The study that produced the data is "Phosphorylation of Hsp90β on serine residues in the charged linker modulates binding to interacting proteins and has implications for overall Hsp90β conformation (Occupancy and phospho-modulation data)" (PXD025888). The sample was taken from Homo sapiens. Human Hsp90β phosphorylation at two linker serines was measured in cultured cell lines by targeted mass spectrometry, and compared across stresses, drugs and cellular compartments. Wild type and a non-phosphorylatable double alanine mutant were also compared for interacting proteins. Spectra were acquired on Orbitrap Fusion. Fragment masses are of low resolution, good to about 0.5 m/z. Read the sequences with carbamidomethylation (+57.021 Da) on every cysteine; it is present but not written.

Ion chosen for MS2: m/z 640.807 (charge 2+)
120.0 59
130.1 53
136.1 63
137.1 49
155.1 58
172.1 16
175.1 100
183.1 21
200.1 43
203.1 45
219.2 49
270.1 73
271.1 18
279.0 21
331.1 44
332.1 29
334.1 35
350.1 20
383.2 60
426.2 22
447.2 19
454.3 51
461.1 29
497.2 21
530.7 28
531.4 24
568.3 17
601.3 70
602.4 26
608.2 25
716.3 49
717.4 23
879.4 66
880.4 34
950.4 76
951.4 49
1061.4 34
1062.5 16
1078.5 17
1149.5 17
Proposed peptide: MAQAYDFALDK[Label:13C(6)15N(2)]
Assignment confidence: near certain, 99%
PTMs: a heavy SILAC label on K11
Formula: C51[13C]6H85N11[15N]2O18S
Theoretical neutral mass: 1279.5998 Da
Bonds covered: 10 of 10
From protein: Cleavage stimulation factor subunit 3 (CSTF3, Q12996)
Location: 122-132
Residues whose order the peaks leave open: none
Marked peaks: 175.1 is a2, 950.4 is y8, 270.1 is y2, 601.3 is y5, 879.4 is y7, 136.1 is imm Y, 383.2 is y3, 120.0 is imm F, 155.1 is y1, 454.3 is y4, 716.3 is y6, 951.4 is y8 iso1, 203.1 is b2, 331.1 is b3, 880.4 is y7 iso1, 530.7 is y9-18^2, 602.4 is y5 iso1, 717.4 is y6 iso1, 1149.5 is y10, 1078.5 is y9